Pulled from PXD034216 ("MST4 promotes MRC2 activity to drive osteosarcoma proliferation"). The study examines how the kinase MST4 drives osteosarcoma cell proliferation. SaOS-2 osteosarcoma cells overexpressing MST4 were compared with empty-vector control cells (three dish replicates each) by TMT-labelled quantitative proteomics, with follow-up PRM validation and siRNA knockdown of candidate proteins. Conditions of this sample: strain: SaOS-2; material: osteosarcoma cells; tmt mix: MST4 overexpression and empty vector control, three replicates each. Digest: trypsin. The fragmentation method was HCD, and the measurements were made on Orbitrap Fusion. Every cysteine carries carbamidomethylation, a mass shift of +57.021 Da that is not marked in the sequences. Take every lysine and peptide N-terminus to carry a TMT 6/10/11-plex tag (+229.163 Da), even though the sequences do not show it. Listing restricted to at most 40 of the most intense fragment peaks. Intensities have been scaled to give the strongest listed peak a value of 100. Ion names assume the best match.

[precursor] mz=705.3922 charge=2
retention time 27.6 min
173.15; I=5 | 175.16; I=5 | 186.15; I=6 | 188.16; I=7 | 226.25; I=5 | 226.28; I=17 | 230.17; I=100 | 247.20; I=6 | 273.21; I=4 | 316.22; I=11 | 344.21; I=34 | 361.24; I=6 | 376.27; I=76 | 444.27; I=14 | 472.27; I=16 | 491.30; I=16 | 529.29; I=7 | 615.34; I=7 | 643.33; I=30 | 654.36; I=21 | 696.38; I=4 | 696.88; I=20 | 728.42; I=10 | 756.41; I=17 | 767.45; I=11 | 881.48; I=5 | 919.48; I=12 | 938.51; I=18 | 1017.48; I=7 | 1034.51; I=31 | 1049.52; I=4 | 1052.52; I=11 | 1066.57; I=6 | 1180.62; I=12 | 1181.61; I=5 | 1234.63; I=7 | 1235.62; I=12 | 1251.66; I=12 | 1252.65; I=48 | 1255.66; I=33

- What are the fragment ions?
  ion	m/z
y1	376.27
y2	491.30
y3	654.36
y4	767.45
y5	881.48
y6	938.51
y7	1066.57
b1	344.21
b2	472.27
b3	529.29
b4	643.33
b5	756.41
b6	919.48
b7	1034.51
b7-NH3	1017.48
a1	316.22
a2	444.27
a4	615.34
a5	728.42
p-H2O++	696.38
p-NH3++	696.88
whole tag	230.17

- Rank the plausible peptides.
  NQGNLYDK (0.99)

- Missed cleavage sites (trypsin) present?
  The peptide contains none.

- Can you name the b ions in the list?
  b1, b2, b3, b4, b5, b6 and b7.

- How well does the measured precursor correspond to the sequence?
  Since the calculated m/z is 705.3931, the error works out to -1.3 ppm.

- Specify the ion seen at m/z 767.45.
  The peak at m/z 767.45 is assigned to y4, which represents the last 4 residues (LYDK), charge 1+.